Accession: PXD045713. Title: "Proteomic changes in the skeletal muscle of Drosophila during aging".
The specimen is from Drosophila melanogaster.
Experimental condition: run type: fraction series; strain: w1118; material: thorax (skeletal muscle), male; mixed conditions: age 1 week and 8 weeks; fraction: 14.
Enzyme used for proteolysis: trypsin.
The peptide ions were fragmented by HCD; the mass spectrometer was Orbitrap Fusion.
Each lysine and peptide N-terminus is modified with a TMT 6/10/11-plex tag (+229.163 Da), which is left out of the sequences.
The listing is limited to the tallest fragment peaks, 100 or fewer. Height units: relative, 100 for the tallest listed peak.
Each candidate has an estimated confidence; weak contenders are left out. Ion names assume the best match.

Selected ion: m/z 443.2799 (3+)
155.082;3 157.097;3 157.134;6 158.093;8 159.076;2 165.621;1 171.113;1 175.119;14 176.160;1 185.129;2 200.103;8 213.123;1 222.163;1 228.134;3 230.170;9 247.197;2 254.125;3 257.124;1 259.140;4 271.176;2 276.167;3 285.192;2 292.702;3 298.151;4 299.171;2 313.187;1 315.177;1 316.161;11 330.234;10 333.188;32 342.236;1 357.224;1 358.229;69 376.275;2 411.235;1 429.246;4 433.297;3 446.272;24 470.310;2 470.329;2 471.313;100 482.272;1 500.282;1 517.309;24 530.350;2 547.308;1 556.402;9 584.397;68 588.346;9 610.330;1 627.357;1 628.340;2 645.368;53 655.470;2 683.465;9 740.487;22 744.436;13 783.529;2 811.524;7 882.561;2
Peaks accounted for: 175.119 y1; 276.167 y2; 333.188 y3; 446.272 y4; 517.309 y5; 588.346 y6; 645.368 y7; 744.436 y8; 358.229 b1; 471.313 b2; 584.397 b3; 683.465 b4; 740.487 b5; 811.524 b6; 882.561 b7; 158.093 y1-NH3; 259.140 y2-NH3; 315.177 y3-H2O; 316.161 y3-NH3; 429.246 y4-NH3; 500.282 y5-NH3; 627.357 y7-H2O; 628.340 y7-NH3; 330.234 a1; 556.402 a3; 655.470 a4; 783.529 a6; 157.097 int. VG; 157.134 int. AI-CO; 159.076 int. GT; 171.113 int. IG; 185.129 int. AI; 200.103 int. GAA; 228.134 int. VGA; 299.171 int. VGAA; 313.187 int. GAAI; 230.170 tag ion
Putative peptide: QLLVGAAIGTR - near certain
Theoretical neutral mass: 1326.8186 Da; Mass error: -0.6 ppm; Bond coverage: 10 of 10; Neutral mass: 1326.818 Da